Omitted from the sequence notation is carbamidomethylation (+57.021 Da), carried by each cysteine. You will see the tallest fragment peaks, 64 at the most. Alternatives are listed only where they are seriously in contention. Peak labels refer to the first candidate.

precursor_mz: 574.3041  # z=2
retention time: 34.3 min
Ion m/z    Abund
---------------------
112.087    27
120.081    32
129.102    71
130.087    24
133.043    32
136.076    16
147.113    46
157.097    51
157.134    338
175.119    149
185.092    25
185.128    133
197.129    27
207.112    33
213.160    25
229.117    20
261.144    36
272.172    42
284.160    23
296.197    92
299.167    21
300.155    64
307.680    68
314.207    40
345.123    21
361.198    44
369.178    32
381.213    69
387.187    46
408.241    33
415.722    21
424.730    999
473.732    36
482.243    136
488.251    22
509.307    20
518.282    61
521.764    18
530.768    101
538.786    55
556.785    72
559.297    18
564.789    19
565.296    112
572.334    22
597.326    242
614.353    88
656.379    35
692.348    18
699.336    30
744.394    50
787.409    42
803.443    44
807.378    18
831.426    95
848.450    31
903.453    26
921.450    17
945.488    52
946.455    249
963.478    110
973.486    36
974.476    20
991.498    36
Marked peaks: y(1)+ +R (175.119); y(2)+ +W (361.198); y(4)+ +PR (614.353); y(4)++ (307.680); y(5)++ +F (381.213); y(6)+ +S (848.450); y(6)++ (424.730); y(7)+ +D (963.478); y(7)++ (482.243); y(8)++ +I (538.786); b(2)+ +AI (185.128); b(3)+ +D (300.155); b(4)+ +S (387.187); b(7)+ +FPR (787.409); b(8)+ +W (973.486); y(4)-NH3+ (597.326); y(4)-NH3++ (299.167); y(5)-NH3+ (744.394); y(6)-NH3+ (831.426); y(6)-H2O++ (415.722); y(7)-NH3+ (946.455); y(7)-NH3++ (473.732); b(4)-H2O+ (369.178); a(2)+ (157.134); a(8)+ (945.488); p-H2O++ (565.296); int. ID (229.117); imm(R-NH3) (112.087); imm(F) (120.081)
Sequences that fit: {"AIDSFPRWR": "99%"}
Modifications: none; Chemical formula: C53H78N16O13; Monoisotopic mass: 1146.5934 Da; Precursor mass error: +0.2 ppm; Bonds covered: 7 of 8; Measured neutral mass: 1146.594 Da
Probably mixed in: SPCFFKSFK [z=2] - y(1)+ (147.113); b(2)+ (185.092); b(3)+ (345.123); y(4)+ (509.307); y(5)+ (656.379); y(6)+ (803.443)

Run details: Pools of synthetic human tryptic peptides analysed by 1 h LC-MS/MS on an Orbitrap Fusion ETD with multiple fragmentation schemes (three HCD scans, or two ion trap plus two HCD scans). The sample: run type: standard. Fragmentation was done with HCD. The peptides are synthetic standards.